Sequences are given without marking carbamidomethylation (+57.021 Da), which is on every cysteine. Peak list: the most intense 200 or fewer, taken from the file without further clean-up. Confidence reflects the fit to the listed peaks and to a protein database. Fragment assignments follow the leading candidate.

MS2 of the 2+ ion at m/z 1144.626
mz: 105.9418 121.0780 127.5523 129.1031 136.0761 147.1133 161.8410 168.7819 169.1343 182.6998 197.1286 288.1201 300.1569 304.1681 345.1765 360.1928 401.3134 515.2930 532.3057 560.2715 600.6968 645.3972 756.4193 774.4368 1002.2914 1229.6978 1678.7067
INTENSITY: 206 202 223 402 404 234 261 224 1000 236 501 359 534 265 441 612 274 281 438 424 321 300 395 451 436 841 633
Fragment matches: y1 = 147.1133, y5 = 532.3057, y6 = 645.3972, y7 = 774.4368, y11 = 1229.6978, b3 = 288.1201, y1-H2O = 129.1031, y3-NH3 = 345.1765, y5-NH3 = 515.2930, y7-H2O = 756.4193, internal AEV = 300.1569, internal PVY = 360.1928, internal PVYAE = 560.2715, imm(Y) = 136.0761
Sequence: ADTPVYAEVIIKDVELGIQSK
How sure: probable
Modifications: none; Chemical formula: C103H170N24O34; Calculated monoisotopic mass: 2287.2311 Da; Bonds covered: 6 of 20; Residues the ladder does not order: A1-T3, P4-I10, I11-V14, G17-S20

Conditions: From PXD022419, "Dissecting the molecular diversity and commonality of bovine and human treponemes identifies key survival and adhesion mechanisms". Sample conditions: material: cell pellet. Digestion protease: trypsin. What were the spectra measured on? Q Exactive.